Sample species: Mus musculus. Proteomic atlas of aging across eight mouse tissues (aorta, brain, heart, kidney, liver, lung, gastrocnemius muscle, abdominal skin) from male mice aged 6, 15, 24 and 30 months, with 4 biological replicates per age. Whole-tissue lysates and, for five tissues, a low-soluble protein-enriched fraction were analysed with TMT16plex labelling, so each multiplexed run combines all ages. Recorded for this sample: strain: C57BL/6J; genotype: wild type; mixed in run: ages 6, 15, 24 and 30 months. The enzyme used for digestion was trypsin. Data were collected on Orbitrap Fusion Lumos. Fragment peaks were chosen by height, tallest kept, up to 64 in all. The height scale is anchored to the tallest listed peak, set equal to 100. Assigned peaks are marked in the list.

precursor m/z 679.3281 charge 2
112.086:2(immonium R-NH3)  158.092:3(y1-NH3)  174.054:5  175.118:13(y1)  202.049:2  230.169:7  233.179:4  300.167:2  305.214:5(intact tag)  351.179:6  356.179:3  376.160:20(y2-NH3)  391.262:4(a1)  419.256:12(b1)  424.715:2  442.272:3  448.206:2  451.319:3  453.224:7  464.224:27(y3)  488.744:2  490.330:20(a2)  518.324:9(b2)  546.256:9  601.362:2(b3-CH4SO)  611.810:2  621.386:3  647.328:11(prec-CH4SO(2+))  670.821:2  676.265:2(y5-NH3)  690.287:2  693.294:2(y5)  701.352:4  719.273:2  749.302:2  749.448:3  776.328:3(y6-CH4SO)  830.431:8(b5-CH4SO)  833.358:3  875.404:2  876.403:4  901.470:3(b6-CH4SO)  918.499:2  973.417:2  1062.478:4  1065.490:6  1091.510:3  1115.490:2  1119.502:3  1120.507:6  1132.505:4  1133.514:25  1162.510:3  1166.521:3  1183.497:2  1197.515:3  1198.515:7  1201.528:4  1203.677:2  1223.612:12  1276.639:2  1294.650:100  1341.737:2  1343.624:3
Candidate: (tmtpro)-NVM(ox)NDAW(diox)R
Reliability: 0.90
Other possibilities: none in contention
Modifications: a TMTpro tag on the N-terminus, oxidation on M3 and dioxidation on W7
Molecular formula: C50[13C]7H89N15[15N]2O19S
Calculated mass: 1356.6417 Da
Error: -0.0 ppm
Explained intensity: 34%
Cleavages seen: 5 of 7
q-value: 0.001
Source protein: Insulin-degrading enzyme (Ide, Q9JHR7)
Residues: 193-200
Species: Mus musculus
Observed mass: 1356.642 Da
Order not shown by the fragments: N4-D5, A6-W7